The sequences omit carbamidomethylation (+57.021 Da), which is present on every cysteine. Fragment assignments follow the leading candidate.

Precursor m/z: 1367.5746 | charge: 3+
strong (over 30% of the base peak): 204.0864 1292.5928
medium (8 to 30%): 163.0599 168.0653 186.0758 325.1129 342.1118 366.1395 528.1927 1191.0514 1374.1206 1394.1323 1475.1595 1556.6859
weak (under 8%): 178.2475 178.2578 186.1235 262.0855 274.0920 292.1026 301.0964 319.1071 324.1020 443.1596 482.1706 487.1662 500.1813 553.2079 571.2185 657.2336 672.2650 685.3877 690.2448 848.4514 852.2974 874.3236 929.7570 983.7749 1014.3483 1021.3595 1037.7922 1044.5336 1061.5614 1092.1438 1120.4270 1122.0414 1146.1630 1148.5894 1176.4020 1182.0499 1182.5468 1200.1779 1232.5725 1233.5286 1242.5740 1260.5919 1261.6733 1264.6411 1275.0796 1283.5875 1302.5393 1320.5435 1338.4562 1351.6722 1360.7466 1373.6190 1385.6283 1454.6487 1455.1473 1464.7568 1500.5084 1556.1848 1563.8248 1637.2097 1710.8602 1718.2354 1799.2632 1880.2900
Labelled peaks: nothing assigned
What it could be: none found
Precursor neutral mass: 4099.702 Da

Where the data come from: Sample from Homo sapiens. Experimental condition: material: blood plasma IgG; clinical group: healthy control. The protease used was trypsin. MS2 spectra: HCD, acquired on Orbitrap Fusion Lumos.